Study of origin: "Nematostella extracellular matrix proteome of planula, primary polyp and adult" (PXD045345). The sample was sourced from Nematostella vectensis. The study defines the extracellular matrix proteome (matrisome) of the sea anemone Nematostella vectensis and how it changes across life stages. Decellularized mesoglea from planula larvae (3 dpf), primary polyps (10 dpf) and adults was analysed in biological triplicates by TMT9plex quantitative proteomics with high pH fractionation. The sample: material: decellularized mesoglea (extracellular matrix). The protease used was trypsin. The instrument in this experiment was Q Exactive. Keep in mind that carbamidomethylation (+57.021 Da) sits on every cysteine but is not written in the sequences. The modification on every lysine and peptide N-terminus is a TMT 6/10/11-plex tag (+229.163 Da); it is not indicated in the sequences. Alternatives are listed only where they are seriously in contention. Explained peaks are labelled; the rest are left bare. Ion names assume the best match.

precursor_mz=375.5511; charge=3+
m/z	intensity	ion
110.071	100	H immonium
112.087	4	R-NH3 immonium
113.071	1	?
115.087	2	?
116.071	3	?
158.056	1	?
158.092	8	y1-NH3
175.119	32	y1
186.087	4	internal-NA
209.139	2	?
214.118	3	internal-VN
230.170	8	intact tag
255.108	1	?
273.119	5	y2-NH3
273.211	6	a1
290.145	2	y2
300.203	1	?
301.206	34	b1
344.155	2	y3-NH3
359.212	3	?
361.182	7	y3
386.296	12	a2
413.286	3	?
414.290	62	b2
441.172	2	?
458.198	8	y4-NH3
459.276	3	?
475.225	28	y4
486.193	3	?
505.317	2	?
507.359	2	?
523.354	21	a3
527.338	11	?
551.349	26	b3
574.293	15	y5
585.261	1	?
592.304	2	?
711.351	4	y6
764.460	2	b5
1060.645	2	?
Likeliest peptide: ALHVNADR
Probability: 99%
Other candidates: none
PTMs: only the fixed ones
Formula: C45[13C]4H82N15[15N]O14
Protein's organism: Nematostella vectensis